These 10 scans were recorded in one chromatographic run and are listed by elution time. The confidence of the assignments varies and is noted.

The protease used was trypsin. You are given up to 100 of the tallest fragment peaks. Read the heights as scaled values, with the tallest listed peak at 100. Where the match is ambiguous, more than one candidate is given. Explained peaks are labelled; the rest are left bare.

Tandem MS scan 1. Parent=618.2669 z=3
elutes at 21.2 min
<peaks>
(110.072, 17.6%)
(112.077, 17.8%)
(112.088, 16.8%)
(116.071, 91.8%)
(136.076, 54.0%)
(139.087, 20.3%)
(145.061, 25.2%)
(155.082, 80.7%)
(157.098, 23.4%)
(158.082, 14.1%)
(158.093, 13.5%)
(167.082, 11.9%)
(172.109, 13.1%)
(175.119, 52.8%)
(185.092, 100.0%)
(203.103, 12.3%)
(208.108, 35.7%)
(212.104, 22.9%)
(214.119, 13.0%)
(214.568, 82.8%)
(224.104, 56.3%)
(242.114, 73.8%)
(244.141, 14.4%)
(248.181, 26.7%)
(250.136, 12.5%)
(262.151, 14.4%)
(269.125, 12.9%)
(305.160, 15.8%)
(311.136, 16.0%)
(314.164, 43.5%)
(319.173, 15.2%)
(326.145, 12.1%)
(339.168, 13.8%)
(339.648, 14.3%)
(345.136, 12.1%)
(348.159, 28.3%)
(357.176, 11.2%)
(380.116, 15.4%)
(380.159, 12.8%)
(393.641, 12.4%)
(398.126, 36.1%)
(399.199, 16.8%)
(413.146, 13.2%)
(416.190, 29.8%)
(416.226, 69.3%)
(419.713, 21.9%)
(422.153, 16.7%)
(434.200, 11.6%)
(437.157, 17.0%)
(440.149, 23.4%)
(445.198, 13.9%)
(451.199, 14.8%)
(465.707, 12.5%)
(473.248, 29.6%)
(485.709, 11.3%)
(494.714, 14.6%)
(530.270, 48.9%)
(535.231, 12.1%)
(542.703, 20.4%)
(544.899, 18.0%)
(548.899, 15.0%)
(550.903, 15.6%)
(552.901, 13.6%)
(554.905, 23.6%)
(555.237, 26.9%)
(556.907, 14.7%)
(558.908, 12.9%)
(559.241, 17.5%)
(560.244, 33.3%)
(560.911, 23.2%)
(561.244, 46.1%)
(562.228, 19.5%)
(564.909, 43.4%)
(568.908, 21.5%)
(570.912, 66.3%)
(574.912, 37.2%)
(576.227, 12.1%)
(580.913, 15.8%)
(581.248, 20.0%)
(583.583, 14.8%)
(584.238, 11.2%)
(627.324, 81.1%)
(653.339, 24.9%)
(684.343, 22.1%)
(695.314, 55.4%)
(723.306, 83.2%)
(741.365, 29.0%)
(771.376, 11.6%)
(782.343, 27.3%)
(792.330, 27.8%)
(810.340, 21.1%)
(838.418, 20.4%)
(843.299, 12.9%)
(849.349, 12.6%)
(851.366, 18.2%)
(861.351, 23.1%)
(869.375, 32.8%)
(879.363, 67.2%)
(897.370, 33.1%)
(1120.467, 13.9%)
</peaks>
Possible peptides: none found

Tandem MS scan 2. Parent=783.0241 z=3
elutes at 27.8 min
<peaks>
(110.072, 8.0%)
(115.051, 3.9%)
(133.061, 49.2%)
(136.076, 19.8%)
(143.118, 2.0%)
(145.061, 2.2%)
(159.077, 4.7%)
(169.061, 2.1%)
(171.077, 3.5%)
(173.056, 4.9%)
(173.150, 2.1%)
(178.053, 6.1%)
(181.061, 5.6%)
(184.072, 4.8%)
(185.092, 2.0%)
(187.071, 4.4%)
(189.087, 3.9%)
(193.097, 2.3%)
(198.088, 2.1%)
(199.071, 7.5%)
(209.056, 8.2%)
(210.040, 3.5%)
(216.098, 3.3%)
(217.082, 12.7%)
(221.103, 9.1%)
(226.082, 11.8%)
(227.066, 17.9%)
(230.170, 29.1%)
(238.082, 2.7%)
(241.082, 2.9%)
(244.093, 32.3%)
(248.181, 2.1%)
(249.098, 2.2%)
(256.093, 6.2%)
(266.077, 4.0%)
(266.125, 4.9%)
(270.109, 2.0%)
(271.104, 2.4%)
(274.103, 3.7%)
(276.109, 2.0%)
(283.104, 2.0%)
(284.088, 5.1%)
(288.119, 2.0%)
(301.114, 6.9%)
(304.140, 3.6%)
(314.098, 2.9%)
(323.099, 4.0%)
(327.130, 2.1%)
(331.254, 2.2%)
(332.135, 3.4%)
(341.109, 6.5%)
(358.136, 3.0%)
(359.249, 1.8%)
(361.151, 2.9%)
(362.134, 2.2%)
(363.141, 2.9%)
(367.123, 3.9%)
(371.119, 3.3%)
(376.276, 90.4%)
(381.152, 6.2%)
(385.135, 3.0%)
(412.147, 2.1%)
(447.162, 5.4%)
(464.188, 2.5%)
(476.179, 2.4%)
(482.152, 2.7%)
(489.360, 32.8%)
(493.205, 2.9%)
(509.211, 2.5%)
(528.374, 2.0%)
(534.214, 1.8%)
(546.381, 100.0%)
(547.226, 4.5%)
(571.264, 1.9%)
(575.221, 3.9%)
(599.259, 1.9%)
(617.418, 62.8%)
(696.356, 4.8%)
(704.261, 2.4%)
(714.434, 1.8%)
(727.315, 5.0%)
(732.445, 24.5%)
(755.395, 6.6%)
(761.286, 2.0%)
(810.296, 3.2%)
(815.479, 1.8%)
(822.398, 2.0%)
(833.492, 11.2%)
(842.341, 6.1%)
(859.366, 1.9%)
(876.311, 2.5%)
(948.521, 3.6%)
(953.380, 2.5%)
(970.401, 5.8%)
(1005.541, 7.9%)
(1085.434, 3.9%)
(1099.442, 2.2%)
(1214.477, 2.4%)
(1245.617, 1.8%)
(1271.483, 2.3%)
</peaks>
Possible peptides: unidentified

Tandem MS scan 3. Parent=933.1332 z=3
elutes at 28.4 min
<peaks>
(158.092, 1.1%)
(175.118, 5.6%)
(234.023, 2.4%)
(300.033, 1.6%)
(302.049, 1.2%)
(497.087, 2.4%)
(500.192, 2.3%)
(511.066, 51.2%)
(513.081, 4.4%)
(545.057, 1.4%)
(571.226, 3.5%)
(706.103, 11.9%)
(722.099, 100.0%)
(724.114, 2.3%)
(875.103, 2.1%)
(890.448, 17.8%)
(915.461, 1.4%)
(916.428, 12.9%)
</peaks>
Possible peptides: no confident match

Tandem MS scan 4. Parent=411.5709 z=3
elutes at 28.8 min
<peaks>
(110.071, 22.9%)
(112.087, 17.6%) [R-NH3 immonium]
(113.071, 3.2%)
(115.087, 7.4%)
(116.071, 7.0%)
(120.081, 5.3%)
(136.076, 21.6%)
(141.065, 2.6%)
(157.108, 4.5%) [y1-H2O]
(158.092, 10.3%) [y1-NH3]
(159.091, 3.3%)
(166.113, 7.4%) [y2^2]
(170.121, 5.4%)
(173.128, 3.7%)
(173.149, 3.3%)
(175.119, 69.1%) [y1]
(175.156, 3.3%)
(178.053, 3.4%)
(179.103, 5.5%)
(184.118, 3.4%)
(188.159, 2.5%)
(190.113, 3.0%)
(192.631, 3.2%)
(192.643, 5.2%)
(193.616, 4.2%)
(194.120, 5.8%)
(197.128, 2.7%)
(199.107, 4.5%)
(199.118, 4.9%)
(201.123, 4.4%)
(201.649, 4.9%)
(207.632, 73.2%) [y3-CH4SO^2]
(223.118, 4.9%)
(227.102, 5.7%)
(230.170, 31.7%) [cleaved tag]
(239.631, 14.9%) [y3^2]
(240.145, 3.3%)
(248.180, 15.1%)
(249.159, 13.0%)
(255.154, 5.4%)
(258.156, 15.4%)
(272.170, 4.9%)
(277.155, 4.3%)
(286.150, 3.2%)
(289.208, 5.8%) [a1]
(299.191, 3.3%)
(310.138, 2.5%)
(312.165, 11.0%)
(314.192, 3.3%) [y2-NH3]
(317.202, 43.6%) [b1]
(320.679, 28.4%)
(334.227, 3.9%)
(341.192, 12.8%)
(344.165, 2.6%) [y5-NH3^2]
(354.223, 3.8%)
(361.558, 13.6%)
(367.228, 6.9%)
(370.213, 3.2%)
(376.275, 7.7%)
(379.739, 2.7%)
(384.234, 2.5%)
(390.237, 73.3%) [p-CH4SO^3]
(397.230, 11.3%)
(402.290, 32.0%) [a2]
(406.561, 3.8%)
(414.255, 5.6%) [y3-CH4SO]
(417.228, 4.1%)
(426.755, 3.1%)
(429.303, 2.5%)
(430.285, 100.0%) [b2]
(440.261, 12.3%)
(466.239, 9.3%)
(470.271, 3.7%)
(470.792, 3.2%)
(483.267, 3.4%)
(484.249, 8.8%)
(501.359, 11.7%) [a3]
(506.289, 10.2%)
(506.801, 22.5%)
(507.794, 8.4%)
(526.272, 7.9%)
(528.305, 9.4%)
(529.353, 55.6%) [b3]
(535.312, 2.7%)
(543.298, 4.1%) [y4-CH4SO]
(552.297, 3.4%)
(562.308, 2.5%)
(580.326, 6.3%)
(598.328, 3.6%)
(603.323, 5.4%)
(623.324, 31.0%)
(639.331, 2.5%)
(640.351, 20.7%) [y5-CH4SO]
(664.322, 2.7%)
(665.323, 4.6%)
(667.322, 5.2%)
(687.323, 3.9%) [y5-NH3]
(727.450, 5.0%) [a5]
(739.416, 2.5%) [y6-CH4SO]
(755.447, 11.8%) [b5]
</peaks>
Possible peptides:
  [+229.1629]-SIVPEM[+15.9949]RR (0.70)

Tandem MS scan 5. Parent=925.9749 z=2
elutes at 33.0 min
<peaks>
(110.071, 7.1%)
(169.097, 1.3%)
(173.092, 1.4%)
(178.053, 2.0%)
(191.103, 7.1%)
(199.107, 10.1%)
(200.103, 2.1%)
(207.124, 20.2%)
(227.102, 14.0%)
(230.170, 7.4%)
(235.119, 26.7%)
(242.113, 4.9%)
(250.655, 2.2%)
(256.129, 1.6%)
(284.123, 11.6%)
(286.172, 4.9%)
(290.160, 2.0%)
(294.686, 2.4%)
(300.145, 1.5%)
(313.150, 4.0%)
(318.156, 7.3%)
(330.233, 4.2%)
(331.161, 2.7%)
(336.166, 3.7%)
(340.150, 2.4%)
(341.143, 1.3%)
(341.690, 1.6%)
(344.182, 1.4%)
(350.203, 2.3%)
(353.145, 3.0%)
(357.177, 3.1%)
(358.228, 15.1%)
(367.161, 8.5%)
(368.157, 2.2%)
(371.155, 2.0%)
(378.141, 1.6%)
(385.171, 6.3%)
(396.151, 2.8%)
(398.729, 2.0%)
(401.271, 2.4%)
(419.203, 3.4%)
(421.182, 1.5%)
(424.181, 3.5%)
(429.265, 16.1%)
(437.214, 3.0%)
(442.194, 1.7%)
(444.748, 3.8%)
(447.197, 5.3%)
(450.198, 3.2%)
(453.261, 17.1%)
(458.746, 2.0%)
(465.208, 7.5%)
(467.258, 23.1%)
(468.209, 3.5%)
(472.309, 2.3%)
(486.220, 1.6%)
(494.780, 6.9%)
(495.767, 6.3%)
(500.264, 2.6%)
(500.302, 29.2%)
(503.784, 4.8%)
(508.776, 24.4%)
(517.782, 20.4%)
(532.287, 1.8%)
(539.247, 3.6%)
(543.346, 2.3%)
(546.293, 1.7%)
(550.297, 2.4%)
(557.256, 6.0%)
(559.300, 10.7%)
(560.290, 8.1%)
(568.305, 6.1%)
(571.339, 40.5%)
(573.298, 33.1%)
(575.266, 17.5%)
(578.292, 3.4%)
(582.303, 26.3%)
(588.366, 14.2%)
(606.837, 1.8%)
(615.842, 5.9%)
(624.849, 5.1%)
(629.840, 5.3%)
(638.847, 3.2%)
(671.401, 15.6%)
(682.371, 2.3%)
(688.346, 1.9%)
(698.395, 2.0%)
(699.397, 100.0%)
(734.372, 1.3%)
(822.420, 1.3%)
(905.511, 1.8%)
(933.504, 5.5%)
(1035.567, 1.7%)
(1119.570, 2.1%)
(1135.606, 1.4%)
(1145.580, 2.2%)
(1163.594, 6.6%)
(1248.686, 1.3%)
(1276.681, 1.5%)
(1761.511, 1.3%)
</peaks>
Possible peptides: no confident match

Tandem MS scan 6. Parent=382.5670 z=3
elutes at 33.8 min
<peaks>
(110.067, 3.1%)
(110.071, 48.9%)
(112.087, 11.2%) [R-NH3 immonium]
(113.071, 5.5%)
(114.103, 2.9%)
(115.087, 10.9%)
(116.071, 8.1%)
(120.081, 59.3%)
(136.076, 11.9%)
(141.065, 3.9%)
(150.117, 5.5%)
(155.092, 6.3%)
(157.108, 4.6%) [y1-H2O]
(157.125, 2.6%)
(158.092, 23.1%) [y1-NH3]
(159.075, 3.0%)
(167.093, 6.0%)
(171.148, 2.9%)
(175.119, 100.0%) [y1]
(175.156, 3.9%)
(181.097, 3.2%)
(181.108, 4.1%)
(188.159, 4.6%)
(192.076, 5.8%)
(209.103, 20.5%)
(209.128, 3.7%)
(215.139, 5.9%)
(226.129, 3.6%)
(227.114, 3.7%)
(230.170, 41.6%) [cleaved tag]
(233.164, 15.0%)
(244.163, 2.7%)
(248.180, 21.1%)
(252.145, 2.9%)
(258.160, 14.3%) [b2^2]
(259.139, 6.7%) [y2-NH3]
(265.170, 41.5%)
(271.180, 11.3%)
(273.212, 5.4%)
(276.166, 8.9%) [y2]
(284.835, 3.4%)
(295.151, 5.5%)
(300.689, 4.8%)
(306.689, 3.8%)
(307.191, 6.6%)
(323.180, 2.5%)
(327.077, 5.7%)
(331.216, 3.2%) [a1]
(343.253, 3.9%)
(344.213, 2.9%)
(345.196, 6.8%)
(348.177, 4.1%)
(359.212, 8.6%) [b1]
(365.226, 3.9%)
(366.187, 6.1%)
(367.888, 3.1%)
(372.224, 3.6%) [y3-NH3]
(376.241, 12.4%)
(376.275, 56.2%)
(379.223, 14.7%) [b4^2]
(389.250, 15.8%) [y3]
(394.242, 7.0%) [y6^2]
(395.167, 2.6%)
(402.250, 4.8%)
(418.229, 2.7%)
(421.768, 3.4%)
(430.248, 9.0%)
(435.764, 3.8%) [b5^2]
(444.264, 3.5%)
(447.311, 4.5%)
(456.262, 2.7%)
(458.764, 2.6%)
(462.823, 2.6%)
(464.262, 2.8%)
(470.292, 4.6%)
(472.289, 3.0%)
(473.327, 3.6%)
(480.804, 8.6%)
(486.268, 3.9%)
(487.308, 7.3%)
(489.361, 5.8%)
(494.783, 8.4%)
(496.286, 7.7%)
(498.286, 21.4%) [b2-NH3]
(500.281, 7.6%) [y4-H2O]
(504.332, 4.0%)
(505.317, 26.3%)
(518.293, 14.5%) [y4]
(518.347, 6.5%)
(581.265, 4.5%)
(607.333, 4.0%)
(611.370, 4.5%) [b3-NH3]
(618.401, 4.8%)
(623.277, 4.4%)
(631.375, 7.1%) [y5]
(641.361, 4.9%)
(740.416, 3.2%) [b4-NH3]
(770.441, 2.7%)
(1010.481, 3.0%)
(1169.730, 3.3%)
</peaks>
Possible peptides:
  [+229.1629]-ERIELTR (0.98)
Mods: a TMT 6/10/11-plex tag on the N-terminus; Molecular formula: C46[13C]4H89N14[15N]O15; Calculated monoisotopic mass: 1144.6767 Da; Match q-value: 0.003

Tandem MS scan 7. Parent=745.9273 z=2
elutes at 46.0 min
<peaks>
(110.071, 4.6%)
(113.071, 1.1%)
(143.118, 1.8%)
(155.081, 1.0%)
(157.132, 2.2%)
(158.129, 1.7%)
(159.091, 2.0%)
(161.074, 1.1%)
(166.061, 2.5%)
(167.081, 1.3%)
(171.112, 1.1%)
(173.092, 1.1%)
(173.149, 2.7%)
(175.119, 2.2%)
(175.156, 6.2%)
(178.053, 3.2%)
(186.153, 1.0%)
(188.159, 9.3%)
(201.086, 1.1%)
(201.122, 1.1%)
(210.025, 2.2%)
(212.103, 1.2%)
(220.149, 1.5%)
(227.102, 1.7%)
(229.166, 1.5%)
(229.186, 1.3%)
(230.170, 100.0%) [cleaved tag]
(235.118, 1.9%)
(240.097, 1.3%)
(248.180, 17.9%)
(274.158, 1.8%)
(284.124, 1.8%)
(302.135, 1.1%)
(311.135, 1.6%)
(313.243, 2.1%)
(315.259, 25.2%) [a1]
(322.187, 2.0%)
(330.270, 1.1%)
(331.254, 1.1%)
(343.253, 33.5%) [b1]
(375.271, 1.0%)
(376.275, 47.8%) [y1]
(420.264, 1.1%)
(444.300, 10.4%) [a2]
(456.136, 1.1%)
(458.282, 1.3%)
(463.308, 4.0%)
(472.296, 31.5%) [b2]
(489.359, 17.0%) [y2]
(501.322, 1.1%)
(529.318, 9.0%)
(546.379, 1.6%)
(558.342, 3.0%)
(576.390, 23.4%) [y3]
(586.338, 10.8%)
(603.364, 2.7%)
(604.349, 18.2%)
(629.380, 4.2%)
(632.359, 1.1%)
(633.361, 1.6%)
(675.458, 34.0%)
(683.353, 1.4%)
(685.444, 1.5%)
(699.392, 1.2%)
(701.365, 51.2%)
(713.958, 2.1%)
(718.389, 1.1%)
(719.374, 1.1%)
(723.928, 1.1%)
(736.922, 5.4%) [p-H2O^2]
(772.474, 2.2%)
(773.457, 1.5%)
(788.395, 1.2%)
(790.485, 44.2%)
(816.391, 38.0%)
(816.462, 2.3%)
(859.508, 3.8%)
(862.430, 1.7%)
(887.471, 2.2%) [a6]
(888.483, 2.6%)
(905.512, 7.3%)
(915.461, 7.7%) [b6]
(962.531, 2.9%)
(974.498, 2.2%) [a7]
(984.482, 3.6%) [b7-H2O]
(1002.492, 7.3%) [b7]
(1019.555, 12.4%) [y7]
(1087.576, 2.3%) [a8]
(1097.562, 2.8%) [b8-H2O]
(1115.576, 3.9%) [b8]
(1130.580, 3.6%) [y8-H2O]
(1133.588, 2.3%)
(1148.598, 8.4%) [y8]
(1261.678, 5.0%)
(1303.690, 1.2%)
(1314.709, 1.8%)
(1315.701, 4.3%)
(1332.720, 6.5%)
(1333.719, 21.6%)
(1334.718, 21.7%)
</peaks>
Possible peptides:
  [+229.1629]-LEEEGQSLK[+229.1629] (0.45)

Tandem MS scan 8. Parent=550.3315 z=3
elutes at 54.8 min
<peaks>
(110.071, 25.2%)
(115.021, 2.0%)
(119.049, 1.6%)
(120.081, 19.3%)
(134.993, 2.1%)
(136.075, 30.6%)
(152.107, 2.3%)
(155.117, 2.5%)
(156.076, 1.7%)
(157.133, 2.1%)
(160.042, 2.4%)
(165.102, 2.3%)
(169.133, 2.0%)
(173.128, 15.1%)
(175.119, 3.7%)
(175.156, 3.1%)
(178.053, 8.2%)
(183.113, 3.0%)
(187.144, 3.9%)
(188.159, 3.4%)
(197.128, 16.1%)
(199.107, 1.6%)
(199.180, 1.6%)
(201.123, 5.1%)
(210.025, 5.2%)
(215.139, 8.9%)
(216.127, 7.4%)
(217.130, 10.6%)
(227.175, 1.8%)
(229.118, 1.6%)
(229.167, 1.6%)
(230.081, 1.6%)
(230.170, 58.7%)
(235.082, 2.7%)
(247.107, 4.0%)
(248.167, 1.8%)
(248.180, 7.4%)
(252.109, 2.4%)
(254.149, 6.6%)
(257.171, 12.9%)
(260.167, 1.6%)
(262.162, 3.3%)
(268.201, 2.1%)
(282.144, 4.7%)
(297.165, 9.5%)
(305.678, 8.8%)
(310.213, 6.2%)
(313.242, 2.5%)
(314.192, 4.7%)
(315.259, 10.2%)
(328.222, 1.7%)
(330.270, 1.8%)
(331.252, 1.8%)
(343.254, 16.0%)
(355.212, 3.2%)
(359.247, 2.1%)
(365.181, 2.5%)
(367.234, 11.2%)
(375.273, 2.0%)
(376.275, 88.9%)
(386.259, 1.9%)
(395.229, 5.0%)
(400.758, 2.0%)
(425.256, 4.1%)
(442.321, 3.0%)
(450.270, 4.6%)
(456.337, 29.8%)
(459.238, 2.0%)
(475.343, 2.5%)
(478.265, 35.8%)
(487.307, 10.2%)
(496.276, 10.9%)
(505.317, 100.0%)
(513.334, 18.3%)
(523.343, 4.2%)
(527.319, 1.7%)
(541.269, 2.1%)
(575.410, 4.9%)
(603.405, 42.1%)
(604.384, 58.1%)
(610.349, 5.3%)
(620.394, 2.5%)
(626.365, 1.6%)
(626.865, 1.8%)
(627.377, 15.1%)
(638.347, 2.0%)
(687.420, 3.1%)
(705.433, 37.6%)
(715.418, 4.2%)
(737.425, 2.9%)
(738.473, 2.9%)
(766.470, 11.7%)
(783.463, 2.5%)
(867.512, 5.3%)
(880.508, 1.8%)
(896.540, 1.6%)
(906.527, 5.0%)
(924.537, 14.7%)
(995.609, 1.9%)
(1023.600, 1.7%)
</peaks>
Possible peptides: no confident match
Several fragments fit a peptide of similar m/z: [+229.1629]-ILFYTGVNHK[+229.1629] (3+), giving y1 376.275, b2 456.337, y2 513.334, b3 603.405, y3 627.377, b4 766.470, y5 783.463, b6 924.537

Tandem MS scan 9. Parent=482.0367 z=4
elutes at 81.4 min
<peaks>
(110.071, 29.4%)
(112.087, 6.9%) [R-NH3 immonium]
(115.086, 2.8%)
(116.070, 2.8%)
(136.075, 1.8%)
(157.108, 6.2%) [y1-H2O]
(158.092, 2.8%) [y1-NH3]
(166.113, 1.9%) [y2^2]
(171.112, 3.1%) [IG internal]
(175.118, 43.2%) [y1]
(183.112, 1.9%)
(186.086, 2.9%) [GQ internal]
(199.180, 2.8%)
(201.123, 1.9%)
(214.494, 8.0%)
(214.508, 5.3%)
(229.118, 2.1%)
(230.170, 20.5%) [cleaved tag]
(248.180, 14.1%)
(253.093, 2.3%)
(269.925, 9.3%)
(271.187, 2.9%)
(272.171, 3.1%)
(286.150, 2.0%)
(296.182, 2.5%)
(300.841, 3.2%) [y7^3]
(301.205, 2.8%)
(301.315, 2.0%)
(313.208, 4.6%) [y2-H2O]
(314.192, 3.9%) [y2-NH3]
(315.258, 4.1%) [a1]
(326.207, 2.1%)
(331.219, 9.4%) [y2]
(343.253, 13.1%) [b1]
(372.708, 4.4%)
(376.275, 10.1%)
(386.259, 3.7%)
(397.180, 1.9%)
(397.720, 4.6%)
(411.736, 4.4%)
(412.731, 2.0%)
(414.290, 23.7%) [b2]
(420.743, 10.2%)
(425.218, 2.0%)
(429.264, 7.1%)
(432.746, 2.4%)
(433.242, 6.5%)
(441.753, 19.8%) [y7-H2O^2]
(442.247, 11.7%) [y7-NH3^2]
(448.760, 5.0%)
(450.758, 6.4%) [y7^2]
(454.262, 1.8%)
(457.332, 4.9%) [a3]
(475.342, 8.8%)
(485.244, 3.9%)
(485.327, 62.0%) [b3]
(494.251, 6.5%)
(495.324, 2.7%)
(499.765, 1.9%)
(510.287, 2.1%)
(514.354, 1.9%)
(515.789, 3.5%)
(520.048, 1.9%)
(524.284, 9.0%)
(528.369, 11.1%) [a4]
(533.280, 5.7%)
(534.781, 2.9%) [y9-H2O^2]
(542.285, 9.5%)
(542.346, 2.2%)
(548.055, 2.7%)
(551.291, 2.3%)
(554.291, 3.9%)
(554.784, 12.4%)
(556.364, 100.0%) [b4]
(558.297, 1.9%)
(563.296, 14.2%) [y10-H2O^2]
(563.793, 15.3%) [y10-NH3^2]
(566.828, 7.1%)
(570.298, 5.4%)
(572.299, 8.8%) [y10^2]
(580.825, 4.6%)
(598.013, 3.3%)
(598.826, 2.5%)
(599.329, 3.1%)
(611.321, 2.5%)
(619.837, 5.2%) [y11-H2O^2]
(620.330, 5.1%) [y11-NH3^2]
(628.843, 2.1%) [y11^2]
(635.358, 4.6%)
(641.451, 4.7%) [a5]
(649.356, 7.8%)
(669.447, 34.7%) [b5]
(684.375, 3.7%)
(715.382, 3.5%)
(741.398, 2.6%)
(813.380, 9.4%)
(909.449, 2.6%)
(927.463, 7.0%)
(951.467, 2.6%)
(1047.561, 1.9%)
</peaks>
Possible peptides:
  [+229.1629]-LAAALIGADGQIRDRR (0.95)
Mods: a TMT 6/10/11-plex tag on the N-terminus; Molecular formula: C79[13C]4H146N27[15N]O24; Calculated monoisotopic mass: 1924.1169 Da; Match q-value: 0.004

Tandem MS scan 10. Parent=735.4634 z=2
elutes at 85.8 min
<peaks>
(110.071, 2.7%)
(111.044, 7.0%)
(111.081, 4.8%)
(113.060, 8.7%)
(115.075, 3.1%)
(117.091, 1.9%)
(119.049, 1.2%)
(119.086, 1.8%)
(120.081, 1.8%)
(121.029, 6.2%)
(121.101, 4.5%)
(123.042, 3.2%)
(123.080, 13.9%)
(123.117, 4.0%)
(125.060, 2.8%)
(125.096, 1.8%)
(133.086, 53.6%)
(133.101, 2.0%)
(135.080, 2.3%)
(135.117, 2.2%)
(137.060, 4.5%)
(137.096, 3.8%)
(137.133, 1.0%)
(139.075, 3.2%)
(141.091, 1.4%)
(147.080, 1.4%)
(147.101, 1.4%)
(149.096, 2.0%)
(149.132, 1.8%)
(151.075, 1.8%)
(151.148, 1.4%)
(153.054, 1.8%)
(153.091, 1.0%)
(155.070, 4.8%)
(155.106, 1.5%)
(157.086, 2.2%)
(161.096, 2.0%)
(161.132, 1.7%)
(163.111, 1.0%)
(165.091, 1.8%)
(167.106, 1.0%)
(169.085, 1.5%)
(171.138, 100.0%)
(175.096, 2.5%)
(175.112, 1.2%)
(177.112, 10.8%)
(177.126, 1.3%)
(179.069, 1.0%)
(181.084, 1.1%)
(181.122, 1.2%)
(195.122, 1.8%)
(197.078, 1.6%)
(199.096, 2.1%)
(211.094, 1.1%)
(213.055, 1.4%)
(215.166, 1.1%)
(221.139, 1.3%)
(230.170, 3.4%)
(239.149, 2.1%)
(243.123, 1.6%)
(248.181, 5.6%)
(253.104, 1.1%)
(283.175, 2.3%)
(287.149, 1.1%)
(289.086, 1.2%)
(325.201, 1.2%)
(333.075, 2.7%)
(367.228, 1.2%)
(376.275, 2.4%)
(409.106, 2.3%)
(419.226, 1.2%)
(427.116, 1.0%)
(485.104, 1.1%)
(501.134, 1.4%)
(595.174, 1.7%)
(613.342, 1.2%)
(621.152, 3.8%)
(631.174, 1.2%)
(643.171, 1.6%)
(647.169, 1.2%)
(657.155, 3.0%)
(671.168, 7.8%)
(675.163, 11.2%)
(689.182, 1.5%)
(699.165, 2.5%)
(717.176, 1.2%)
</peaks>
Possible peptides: unknown